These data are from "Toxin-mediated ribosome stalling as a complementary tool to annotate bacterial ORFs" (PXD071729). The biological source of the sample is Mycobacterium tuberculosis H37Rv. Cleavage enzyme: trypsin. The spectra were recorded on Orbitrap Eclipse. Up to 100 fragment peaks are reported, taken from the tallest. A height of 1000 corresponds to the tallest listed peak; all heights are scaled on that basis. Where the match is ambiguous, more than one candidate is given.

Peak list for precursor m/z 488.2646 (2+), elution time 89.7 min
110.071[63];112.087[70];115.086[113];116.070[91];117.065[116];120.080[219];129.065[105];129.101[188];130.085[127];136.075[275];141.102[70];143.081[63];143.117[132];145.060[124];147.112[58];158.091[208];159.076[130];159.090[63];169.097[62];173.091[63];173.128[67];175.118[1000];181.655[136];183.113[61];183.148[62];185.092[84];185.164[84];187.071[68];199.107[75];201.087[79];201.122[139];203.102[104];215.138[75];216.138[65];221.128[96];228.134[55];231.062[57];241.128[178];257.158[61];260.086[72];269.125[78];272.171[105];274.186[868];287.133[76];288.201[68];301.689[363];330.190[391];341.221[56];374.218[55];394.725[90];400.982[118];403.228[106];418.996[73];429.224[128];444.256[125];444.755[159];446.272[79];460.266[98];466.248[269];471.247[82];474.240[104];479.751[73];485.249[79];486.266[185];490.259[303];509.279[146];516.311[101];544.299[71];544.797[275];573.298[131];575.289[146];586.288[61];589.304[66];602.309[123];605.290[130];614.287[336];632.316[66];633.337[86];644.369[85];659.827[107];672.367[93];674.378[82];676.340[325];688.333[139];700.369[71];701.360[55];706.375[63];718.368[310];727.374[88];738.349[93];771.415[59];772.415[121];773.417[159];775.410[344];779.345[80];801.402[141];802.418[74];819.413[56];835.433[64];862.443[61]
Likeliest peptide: TRLDSVER
Conf.: high
Mods: none
Calculated mass: 974.5145 Da
Precursor mass error: +0.1 ppm
Share of listed intensity explained: 24%
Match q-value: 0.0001
Protein: Riboflavin biosynthesis protein RibBA (ribBA, P9WHF1)
Residues: 2-9
Species: Mycobacterium tuberculosis
Measured neutral mass: 974.515 Da
Order not shown by the fragments: T1-R2
Fragment annotation: {"Imm-R-NH3": 112.09, "y1-NH3": 158.09, "y1": 175.12, "b2-NH3": 241.13, "y2-NH3": 287.13, "y3": 403.23, "y7-NH3(2+)": 429.22, "prec-NH3(2+)": 479.75, "b4": 486.27, "y4": 490.26, "b5": 573.30, "y5": 605.29, "a6": 644.37, "b6": 672.37, "y6": 718.37, "b7": 801.40}
Another precursor seems to contribute: TTVSEWVR, charge 2, m/z 489.26; its peaks: b2 203.10, y2 274.19, y3 460.27, y4 589.30, y5 676.34, y6 775.41